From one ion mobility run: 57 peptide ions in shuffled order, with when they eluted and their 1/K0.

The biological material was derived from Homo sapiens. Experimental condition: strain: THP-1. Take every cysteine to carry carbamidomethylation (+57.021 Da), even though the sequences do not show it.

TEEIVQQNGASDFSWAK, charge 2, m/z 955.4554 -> 1/K0 1.112, RT 59.7 min
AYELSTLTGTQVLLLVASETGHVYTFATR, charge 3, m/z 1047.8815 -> 1/K0 1.245, RT 94.4 min
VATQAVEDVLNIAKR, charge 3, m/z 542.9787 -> 1/K0 0.828, RT 44.6 min
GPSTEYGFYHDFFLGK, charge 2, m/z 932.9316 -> 1/K0 1.135, RT 74.6 min
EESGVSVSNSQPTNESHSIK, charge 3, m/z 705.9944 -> 1/K0 0.918, RT 15.9 min
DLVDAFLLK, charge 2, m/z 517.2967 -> 1/K0 0.848, RT 85.0 min
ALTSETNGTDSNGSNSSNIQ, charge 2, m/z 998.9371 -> 1/K0 1.107, RT 20.9 min
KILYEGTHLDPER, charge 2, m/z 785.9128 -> 1/K0 1.011, RT 24.9 min
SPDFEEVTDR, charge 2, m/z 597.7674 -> 1/K0 0.890, RT 33.8 min
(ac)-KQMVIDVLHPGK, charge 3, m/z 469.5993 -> 1/K0 0.757, RT 49.5 min
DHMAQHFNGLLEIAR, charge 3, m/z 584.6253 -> 1/K0 0.830, RT 58.2 min
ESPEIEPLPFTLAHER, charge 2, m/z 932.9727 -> 1/K0 1.111, RT 69.5 min
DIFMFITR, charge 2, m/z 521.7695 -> 1/K0 0.844, RT 83.7 min
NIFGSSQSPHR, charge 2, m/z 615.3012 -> 1/K0 0.945, RT 14.2 min
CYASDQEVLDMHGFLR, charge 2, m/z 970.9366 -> 1/K0 1.178, RT 68.6 min
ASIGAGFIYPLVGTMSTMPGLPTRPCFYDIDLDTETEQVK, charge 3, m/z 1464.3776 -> 1/K0 1.347, RT 92.5 min
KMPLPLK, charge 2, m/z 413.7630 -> 1/K0 0.790, RT 22.2 min
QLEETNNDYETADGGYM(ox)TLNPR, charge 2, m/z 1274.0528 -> 1/K0 1.260, RT 47.1 min
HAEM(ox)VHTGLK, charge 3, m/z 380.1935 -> 1/K0 0.709, RT 4.4 min
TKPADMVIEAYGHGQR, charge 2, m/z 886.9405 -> 1/K0 1.142, RT 35.3 min
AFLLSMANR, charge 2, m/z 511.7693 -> 1/K0 0.847, RT 57.5 min
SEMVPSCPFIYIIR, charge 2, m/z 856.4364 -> 1/K0 1.057, RT 84.3 min
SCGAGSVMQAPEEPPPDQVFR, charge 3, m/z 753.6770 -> 1/K0 0.885, RT 60.6 min
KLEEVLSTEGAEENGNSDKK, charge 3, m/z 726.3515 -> 1/K0 0.954, RT 22.2 min
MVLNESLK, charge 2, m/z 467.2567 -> 1/K0 0.819, RT 30.8 min
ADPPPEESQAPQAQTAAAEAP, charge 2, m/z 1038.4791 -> 1/K0 1.134, RT 38.0 min
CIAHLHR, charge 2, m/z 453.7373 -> 1/K0 0.798, RT 4.8 min
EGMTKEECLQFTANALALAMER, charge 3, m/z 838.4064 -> 1/K0 0.964, RT 83.7 min
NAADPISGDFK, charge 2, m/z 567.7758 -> 1/K0 0.860, RT 33.8 min
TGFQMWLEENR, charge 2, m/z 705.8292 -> 1/K0 0.956, RT 69.3 min
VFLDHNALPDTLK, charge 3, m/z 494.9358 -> 1/K0 0.791, RT 55.2 min
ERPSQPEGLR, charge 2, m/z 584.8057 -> 1/K0 0.877, RT 7.9 min
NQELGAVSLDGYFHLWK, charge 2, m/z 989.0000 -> 1/K0 1.275, RT 83.8 min
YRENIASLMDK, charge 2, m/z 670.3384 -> 1/K0 0.962, RT 36.5 min
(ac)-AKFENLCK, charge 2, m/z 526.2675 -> 1/K0 0.844, RT 18.8 min
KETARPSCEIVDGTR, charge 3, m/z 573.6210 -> 1/K0 0.814, RT 10.3 min
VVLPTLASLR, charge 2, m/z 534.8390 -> 1/K0 0.828, RT 70.8 min
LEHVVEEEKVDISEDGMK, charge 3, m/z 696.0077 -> 1/K0 0.948, RT 38.2 min
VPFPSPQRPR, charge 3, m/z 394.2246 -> 1/K0 0.736, RT 23.4 min
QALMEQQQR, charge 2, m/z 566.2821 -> 1/K0 0.883, RT 9.8 min
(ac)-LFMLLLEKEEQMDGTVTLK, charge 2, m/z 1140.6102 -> 1/K0 1.350, RT 94.3 min
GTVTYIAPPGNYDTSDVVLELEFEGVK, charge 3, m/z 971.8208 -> 1/K0 1.088, RT 87.8 min
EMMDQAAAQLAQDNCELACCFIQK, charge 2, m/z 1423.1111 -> 1/K0 1.377, RT 84.9 min
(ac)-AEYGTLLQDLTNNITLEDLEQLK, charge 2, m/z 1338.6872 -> 1/K0 1.430, RT 95.3 min
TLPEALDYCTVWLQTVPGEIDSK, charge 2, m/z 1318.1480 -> 1/K0 1.343, RT 87.9 min
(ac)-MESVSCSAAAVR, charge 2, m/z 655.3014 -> 1/K0 0.960, RT 47.5 min
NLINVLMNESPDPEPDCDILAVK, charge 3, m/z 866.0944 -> 1/K0 0.957, RT 88.7 min
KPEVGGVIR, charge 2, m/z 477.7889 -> 1/K0 0.800, RT 10.6 min
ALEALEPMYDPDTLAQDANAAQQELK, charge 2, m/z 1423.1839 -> 1/K0 1.382, RT 85.3 min
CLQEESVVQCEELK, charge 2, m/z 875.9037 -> 1/K0 1.067, RT 42.7 min
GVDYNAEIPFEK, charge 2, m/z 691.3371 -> 1/K0 0.966, RT 57.5 min
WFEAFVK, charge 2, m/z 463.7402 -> 1/K0 0.794, RT 65.4 min
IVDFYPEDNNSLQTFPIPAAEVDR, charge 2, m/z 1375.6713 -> 1/K0 1.352, RT 85.2 min
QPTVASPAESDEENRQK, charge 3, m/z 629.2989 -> 1/K0 0.923, RT 9.9 min
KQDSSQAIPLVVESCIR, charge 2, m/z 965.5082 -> 1/K0 1.127, RT 58.7 min
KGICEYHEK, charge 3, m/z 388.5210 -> 1/K0 0.692, RT 3.0 min
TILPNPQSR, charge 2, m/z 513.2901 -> 1/K0 0.847, RT 24.9 min